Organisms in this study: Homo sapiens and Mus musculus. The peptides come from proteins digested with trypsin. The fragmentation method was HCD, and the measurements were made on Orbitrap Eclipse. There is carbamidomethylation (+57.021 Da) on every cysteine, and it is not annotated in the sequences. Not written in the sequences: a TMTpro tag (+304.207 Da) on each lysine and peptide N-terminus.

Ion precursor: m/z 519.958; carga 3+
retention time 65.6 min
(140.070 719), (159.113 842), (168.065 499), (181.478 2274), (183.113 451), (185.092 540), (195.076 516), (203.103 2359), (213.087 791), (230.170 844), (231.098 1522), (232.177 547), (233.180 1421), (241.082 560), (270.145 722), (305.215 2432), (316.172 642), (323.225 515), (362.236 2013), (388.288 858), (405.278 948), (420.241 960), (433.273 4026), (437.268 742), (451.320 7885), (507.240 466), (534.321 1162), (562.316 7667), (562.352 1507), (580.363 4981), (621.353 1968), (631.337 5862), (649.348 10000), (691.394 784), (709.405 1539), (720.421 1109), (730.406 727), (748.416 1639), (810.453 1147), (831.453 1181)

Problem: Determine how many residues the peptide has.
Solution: Peptide length = 9 residues.

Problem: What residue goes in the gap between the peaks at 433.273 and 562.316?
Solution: With a residue mass of 129.043, glutamate (E) matches the gap of 129.043.

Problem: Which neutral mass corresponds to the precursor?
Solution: 1556.852 Da, which is the difference m/z − 1.00728 multiplied by 3.

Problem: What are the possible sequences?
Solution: GAESVTEEK 0.99

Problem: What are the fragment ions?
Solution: {"451.320": "y1", "580.363": "y2", "709.405": "y3", "810.453": "y4", "362.236": "b1", "433.273": "b2", "562.316": "b3", "649.348": "b4", "748.416": "b5", "562.352": "y2-H2O", "691.394": "y3-H2O", "631.337": "b4-H2O", "730.406": "b5-H2O", "831.453": "b6-H2O", "405.278": "a2", "534.321": "a3", "621.353": "a4", "720.421": "a5", "203.103": "internal TE-CO", "213.087": "internal TE-H2O", "231.098": "internal TE", "305.215": "tag ion"}